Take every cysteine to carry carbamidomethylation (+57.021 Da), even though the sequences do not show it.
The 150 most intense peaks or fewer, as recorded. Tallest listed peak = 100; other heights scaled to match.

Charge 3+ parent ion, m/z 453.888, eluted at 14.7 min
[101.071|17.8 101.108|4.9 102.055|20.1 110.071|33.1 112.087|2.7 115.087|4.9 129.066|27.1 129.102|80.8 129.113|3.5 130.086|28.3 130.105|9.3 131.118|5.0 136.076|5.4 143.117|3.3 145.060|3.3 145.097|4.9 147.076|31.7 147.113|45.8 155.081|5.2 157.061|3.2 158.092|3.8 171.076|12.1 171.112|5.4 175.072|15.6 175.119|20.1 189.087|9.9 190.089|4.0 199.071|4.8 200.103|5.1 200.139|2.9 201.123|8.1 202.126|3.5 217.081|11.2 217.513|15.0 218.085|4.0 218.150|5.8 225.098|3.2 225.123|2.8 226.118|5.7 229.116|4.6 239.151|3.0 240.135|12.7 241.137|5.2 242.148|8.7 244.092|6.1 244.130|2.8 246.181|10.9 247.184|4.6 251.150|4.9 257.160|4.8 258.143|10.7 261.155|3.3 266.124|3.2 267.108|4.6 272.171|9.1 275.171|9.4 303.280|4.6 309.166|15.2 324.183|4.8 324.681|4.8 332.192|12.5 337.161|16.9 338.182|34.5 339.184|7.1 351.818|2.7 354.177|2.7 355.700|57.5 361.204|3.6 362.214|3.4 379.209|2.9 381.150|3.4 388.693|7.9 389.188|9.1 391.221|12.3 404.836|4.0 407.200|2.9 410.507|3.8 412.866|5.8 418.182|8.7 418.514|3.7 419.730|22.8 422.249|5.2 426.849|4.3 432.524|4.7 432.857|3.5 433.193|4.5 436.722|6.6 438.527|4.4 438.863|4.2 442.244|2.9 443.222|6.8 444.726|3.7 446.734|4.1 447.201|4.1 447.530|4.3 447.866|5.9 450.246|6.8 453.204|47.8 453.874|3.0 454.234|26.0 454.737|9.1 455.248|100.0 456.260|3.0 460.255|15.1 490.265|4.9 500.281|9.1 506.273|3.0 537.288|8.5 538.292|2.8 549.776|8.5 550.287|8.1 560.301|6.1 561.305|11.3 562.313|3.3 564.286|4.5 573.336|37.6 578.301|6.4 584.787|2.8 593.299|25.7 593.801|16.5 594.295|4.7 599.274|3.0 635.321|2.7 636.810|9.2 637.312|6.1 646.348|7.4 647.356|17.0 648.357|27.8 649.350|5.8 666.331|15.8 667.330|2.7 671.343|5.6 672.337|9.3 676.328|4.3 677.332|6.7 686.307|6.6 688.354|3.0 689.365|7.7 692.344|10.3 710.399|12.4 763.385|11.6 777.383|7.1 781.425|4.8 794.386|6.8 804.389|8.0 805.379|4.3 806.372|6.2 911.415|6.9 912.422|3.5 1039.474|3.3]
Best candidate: SSSSERPEPQQK
Chance of being right: 0.99
Runners-up: none found
Intensity explained: 25% | Source protein: SRSF protein kinase 2 (SRPK2, P78362) | Location: 8-19 | Measured neutral mass: 1358.642 Da | Residues whose order the peaks leave open: S4-E8, P9-Q10
Annotated peaks:
101.071 immonium Q
101.108 immonium K
102.055 immonium E
112.087 immonium R-NH3
129.102 y1-H2O
129.113 immonium R
130.086 y1-NH3
130.105 y1-H2O isotope
147.076 a2
147.113 y1
157.061 b2-H2O
175.072 b2
244.092 b3-H2O
257.160 y2-H2O
258.143 y2-NH3
275.171 y2
500.281 y4
549.776 y9 2+
584.787 y10-NH3 2+
593.299 y10 2+
593.801 y10 2+ isotope
636.810 y11 2+
637.312 y11 2+ isotope

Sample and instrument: The sample analysed here came from Homo sapiens. Sample details: material: brain tissue; clinical group: idiopathic Parkinson's disease. Peptides were generated by digestion with trypsin. Instrument: Q Exactive HF; fragmentation: HCD.